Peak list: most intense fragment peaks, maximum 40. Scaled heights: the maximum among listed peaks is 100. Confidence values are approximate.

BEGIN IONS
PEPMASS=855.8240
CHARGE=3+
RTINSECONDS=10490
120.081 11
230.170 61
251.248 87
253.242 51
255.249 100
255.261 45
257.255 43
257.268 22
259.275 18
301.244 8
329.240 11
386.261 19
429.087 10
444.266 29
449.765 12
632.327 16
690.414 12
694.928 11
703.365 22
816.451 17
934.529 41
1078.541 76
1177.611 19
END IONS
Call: (tmt)-VDMGALFDVPK(tmt)PFWQK(tmt)
Certainty: 0.99
Could also be: none
Mods: a TMT 6/10/11-plex tag on the N-terminus, a TMT 6/10/11-plex tag on K11 and a TMT 6/10/11-plex tag on K16
Elemental formula: C114[13C]12H192N23[15N]3O28S
Theoretical neutral mass: 2564.4434 Da
Precursor error: +2.6 ppm
Intensity explained: 45%
Bonds covered: 9 of 15
Protein's organism: Cyprinodon variegatus
Measured neutral mass: 2564.450 Da
Stretches of unproven order: M3-G4, F7-D8, P10-K11, P12-F13, W14-K16
Annotation:
| m/z | ion |
|---|---|
| 120.081 | imm F |
| 230.170 | cleaved tag |
| 301.244 | a1 |
| 329.240 | b1 |
| 444.266 | b2 |
| 632.327 | b4 |
| 690.414 | y3 |
| 694.928 | y7^2 |
| 703.365 | b5 |
| 816.451 | b6 |
| 934.529 | y5 |
| 1078.541 | b8 |
| 1177.611 | b9 |

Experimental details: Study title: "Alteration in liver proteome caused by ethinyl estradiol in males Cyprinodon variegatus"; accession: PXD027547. Material from Cyprinodon variegatus was analysed. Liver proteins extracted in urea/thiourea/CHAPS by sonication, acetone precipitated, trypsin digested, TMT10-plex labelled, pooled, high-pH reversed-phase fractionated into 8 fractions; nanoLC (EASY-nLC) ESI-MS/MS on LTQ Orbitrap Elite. Sample conditions: run type: fraction series; material: liver; sex: male; TMT mix: 5 ethinyl estradiol 100 ng/L pools and 5 solvent control (DMSO) pools; time: 7 days exposure. Protein digestion was performed with trypsin. The experiment used LTQ Orbitrap Elite as its mass spectrometer.